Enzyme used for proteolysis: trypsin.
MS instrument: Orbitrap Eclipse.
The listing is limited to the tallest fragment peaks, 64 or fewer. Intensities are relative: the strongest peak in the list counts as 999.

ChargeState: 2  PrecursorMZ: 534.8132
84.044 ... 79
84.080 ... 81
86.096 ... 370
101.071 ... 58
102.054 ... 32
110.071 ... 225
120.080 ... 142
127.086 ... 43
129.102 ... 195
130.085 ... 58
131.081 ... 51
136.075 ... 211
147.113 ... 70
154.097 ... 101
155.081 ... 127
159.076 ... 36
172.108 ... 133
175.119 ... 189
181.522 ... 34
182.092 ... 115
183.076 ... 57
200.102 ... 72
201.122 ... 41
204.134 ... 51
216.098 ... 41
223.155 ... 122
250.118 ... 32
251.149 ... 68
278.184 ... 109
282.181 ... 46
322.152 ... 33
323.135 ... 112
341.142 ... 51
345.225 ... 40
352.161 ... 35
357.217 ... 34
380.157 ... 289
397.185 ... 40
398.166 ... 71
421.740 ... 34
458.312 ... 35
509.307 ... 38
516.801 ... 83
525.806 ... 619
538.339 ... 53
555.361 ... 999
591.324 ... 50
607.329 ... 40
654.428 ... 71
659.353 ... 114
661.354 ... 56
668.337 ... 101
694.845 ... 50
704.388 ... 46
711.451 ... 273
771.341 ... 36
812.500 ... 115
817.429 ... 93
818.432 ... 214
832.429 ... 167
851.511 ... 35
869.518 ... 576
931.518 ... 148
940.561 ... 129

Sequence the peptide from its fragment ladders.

The precursor has m/z 534.8132 and charge 2+, which gives a neutral mass of 1067.612 Da.

Reading from the C-terminal end, the y series starts at water plus a proton (19.018):
y1 175.119: +156.101 = R
y3 345.225: +170.106 = a mass that would fit A + V, or G + L/I
y4 458.312: +113.087 = L/I
y5 555.361: +97.049 = P
y6 654.428: +99.067 = V
y7 711.451: +57.023 = G
y8 812.500: +101.049 = T
y9 869.518: +57.018 = G
y10 940.561: +71.043 = A
From the last y ion to the intact peptide (MH+): 128.06 = Q

These steps get as far as QAGTGVPL(170.106 Da)R, leaving the gaps open. Leu and Ile weigh the same, so both are written L.

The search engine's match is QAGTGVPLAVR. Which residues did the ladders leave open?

170.106: AV, 170.106 by calculation
Its calculated mass is 1067.609 Da, and the precursor gives 1067.612.

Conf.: high
Labelled peaks: 555.361 = y5, 525.806 = precursor-H2O^2, 869.518 = y9, 86.096 = imm L/I, 711.451 = y7, 175.119 = y1, 172.108 = a2, 940.561 = y10, 812.500 = y8, 182.092 = b2-H2O, 278.184 = y5^2, 84.044 = imm Q-NH3, 200.102 = b2, 398.166 = b5-NH3, 654.428 = y6, 101.071 = a1, 183.076 = b2-NH3, 538.339 = y5-NH3, 131.081 = int. GT-CO, 341.142 = b4-NH3, 282.181 = int. PLA, 216.098 = int. GTG, 345.225 = y3, 397.185 = b5-H2O, 159.076 = int. GT, 458.312 = y4, 851.511 = y9-H2O